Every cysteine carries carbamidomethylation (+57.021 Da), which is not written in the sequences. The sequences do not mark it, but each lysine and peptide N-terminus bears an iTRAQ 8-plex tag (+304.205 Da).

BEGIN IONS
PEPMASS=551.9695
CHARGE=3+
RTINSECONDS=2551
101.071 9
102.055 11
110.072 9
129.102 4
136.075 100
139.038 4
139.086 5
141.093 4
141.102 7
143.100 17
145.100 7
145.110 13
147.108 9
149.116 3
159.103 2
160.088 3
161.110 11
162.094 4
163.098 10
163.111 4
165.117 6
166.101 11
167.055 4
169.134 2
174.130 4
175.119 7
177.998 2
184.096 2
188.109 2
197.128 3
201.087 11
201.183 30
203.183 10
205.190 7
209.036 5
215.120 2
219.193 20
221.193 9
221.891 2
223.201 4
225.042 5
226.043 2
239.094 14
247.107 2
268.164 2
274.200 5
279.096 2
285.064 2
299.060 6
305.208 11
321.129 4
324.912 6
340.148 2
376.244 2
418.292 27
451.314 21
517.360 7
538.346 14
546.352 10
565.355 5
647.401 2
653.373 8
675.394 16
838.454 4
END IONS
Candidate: LQEYYDSK
Match confidence: 99%
Formula: C61[13C]14H116N16[15N]2O23
Theoretical neutral mass: 1652.8871 Da
Bonds covered: 7 of 7
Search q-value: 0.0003
Source protein: Glucose-6-phosphate isomerase (Pgi, P52029)
Protein positions: 17-24
Species: Drosophila melanogaster
Order not shown by the fragments: none
Labelled peaks: 101.071 [Imm-Q]; 102.055 [Imm-E]; 136.075 [Imm-Y]; 305.208 [intact tag]; 418.292 [b1]; 451.314 [y1]; 538.346 [y2]; 546.352 [b2]; 647.401 [a3]; 653.373 [y3]; 675.394 [b3]; 838.454 [b4]

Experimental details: The sample under study is from Drosophila melanogaster. Male reproductive systems (testis, accessory gland, ejaculatory duct and bulb) dissected; proteins extracted, digested, iTRAQ-labelled, phosphopeptides enriched with TiO2; LC-MS/MS on Q Exactive HF. The sample: material: male reproductive system (testis, accessory gland, ejaculatory duct, ejaculatory bulb); extract: TiO2 phosphopeptide enrichment; mixed conditions: Wolbachia wMel-infected and uninfected males, 3 replicates each. Enzyme: trypsin. Fragment spectra were generated by HCD and measured on Q Exactive HF.